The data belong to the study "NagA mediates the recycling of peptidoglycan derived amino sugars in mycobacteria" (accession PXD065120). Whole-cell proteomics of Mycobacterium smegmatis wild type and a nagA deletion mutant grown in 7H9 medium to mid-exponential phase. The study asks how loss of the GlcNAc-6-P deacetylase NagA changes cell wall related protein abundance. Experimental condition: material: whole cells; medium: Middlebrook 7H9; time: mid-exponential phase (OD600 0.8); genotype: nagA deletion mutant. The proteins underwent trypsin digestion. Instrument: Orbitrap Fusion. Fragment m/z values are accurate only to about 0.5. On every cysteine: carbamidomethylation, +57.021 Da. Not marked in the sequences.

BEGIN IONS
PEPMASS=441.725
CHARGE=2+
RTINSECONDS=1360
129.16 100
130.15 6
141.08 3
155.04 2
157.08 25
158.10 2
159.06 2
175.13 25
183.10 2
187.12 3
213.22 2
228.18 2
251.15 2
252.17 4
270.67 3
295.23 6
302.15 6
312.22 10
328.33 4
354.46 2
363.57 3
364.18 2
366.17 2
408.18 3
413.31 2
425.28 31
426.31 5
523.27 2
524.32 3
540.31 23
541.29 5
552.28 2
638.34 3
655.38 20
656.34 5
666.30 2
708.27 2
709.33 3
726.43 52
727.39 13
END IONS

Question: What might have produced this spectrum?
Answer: GVADDLHR - high

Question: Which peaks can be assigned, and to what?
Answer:
175.13  y1
312.22  y2
425.28  y3
540.31  y4
270.67  y4 2+
655.38  y5
328.33  y5 2+
726.43  y6
157.08  b2
228.18  b3
295.23  y2-NH3
408.18  y3-NH3
523.27  y4-NH3
638.34  y5-NH3
709.33  y6-NH3
129.16  a2
426.31  y3 iso1
541.29  y4 iso1
656.34  y5 iso1
727.39  y6 iso1

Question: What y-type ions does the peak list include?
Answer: y1, y2, y3, y4, y5 and y6.

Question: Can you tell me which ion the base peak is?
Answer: The ion a2 gives the peak at m/z 129.16; it corresponds to the first 2 residues (GV), charge 1+, minus CO.